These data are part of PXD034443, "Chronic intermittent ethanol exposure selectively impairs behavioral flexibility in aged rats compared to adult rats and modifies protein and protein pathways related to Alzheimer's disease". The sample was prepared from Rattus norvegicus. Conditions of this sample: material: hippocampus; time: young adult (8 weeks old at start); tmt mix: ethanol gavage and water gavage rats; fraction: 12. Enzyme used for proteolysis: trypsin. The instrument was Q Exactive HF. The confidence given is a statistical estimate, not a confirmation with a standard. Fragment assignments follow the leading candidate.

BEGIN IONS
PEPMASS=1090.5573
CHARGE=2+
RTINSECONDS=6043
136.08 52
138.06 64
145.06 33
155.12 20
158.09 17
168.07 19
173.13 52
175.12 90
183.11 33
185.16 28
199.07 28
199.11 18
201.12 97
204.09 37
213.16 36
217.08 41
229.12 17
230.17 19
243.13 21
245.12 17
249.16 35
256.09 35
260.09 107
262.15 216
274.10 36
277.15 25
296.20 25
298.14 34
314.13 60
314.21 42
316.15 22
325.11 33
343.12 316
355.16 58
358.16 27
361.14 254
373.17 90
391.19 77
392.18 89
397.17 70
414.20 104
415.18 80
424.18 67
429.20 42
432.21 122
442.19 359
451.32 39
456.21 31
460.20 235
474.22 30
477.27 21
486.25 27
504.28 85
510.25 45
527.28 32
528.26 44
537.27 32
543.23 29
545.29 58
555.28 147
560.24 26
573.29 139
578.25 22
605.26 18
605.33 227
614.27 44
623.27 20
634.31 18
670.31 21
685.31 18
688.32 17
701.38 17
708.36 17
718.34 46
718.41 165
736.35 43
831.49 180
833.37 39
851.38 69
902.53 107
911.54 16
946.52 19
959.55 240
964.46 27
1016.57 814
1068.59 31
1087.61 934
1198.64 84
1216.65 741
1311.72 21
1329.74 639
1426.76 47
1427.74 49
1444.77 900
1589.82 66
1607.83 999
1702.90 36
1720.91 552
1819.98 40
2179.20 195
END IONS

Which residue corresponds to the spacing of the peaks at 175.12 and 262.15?
Measured gap 87.03 versus residue mass 87.03: a match to serine (S).

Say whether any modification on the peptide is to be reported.
No, nothing to report.

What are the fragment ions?
136.08 is imm(Y), 145.06 is b2, 158.09 is y1-NH3, 173.13 is TV-CO internal, 175.12 is y1, 183.11 is TV-H2O internal, 185.16 is VL-CO internal, 199.07 is DT-H2O internal, 201.12 is TV internal, 213.16 is VL internal, 217.08 is DT internal, 229.12 is DL internal, 243.13 is LE internal, 245.12 is y2-NH3, 249.16 is LY-CO internal, 256.09 is GDT-H2O internal, 260.09 is b3, 262.15 is y2, 274.10 is GDT internal, 277.15 is LY internal, 296.20 is TVL-H2O internal, 298.14 is DTV-H2O internal, 314.21 is TVL internal, 316.15 is DTV internal, 343.12 is b4-H2O, 358.16 is DLE internal, 361.14 is b4, 373.17 is GDTV internal, 391.19 is y3, 392.18 is LYD internal, 429.20 is DLEA internal, 432.21 is a5, 442.19 is b5-H2O, 460.20 is b5, 477.27 is TVLY internal, 504.28 is y4, 545.29 is a6, 555.28 is b6-H2O, 573.29 is b6, 605.33 is y5, 701.38 is y6-NH3, 708.36 is a7, 718.34 is b7-H2O, 718.41 is y6, 736.35 is b7, 831.49 is y7, 833.37 is b8-H2O, 851.38 is b8, 902.53 is y8, 959.55 is y9, 964.46 is b9, 1016.57 is y10, 1087.61 is y11, 1198.64 is y12-H2O, 1216.65 is y12, 1311.72 is y13-H2O, 1329.74 is y13, 1426.76 is y14-H2O, 1427.74 is y14-NH3, 1444.77 is y14, 1589.82 is y15-H2O, 1607.83 is y15, 1702.90 is y16-H2O, 1720.91 is y16, 1819.98 is y17

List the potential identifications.
SGDTVLYDLEAGGALLTLESR
P(correct): 99%

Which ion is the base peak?
Ion: y15. m/z: 1607.83. Corresponds to the last 15 residues (YDLEAGGALLTLESR), charge 1+.

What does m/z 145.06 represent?
Ion: b2. m/z: 145.06. Corresponds to the first 2 residues (SG), charge 1+.

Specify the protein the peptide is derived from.
Striatin 4 (Strn4, A0A8I6AK86), residues 618 to 638 (not unique: other genes encoding it, 1).

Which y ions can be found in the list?
y1, y2, y3, y4, y5, y6, y7, y8, y9, y10, y11, y12, y13, y14, y15, y16 and y17.